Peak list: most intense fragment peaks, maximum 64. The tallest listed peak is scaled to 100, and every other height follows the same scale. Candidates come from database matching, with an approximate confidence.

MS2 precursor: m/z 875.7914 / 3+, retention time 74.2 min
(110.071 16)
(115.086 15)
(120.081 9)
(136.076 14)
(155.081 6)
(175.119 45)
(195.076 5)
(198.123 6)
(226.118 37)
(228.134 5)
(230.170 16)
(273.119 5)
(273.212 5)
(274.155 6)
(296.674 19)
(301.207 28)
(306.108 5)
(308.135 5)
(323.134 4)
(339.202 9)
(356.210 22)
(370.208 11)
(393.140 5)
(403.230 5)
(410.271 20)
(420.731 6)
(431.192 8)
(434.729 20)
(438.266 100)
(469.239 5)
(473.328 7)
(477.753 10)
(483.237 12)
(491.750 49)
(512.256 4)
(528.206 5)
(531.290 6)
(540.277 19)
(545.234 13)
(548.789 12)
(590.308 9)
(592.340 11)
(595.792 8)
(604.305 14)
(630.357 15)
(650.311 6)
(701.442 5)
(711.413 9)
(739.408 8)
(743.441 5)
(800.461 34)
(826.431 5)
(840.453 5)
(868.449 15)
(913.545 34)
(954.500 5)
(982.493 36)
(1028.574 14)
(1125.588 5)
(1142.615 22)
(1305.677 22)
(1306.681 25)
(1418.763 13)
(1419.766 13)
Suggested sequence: (+229.16)-AHPGFENPQLYNDIGIVQLDR
Confidence in the match: 99%
PTMs: a TMT 6/10/11-plex tag on the N-terminus; Chemical formula: C115[13C]4H182N31[15N]O35; Mass error: -1.0 ppm; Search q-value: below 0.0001; Measured neutral mass: 2624.352 Da; Order not shown by the fragments: P3-G4, L19-D20
Fragment annotation: 110.071 imm(H) | 120.081 imm(F) | 136.076 imm(Y) | 155.081 internal-PG | 175.119 y(1) | 198.123 internal-PQ-CO | 226.118 internal-PQ | 228.134 internal-VQ | 230.170 whole tag | 273.119 y(2)-NH3 | 273.212 a(1) | 296.674 b(4)²⁺ | 301.207 b(1) | 339.202 internal-PQL | 370.208 b(5)²⁺ | 393.140 internal-YND | 403.230 y(3) | 410.271 a(2) | 431.192 internal-PGFE | 434.729 b(6)²⁺ | 438.266 b(2) | 483.237 b(7)-NH3²⁺ | 491.750 b(7)²⁺ | 531.290 y(4) | 540.277 b(8)²⁺ | 545.234 internal-PGFEN | 592.340 b(4) | 595.792 b(9)-NH3²⁺ | 604.305 b(9)²⁺ | 630.357 y(5) | 711.413 a(5) | 739.408 b(5) | 743.441 y(6) | 800.461 y(7) | 840.453 a(6) | 868.449 b(6) | 913.545 y(8) | 954.500 a(7) | 982.493 b(7) | 1028.574 y(9) | 1125.588 y(10)-NH3 | 1142.615 y(10) | 1305.677 y(11) | 1306.681 y(11)+i | 1418.763 y(12) | 1419.766 y(12)+i

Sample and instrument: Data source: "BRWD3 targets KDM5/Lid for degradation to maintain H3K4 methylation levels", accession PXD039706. The sample comes from Drosophila melanogaster. Sample details: material: embryos; time: 18-24 h after egg laying; extract: anti-HA immunoprecipitation; mixed conditions: BRWD3-HA IP and Oregon-R control IP, 3 replicates each. For digestion, trypsin was used. MS/MS on Orbitrap Fusion, fragmentation by HCD.